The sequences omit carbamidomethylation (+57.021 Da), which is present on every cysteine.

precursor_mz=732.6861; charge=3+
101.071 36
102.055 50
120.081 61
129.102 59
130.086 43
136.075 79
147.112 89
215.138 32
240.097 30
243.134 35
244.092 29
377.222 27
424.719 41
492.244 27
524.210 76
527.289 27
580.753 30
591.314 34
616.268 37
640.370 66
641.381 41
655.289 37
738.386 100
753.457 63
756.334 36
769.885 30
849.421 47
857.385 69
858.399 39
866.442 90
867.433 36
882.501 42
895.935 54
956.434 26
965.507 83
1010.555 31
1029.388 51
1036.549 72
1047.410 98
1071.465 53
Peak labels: [(738.386, "y6"), (1047.410, "b9"), (866.442, "y7"), (147.112, "y1"), (965.507, "y8"), (524.210, "b9^2"), (1036.549, "y9"), (120.081, "immonium F"), (129.102, "y1-H2O"), (1029.388, "b9-H2O"), (102.055, "a1"), (849.421, "y7-NH3"), (130.086, "y1-NH3"), (424.719, "y7-H2O^2"), (616.268, "b11^2"), (101.071, "immonium Q"), (243.134, "EI internal"), (591.314, "y5"), (215.138, "EI-CO internal"), (580.753, "b10^2"), (377.222, "y3"), (492.244, "y4")]
Ranking:
  EAQSRCGEEIAVQFVDMVK - 0.99
PTMs: only the fixed ones | Precursor mass error: +0.6 ppm | Intensity explained: 61% | Backbone bonds with an ion: 9 of 18 | Source protein: D-3-phosphoglycerate dehydrogenase (PHGDH, O43175) | Residues: 290-308 | Neutral mass: 2195.036 Da

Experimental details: Species sampled: Homo sapiens. Sample details: material: colorectal tissue, microdissected cells (FFPE); clinical group: normal mucosa. Protein cleavage by trypsin. Tandem mass spectra were obtained by HCD.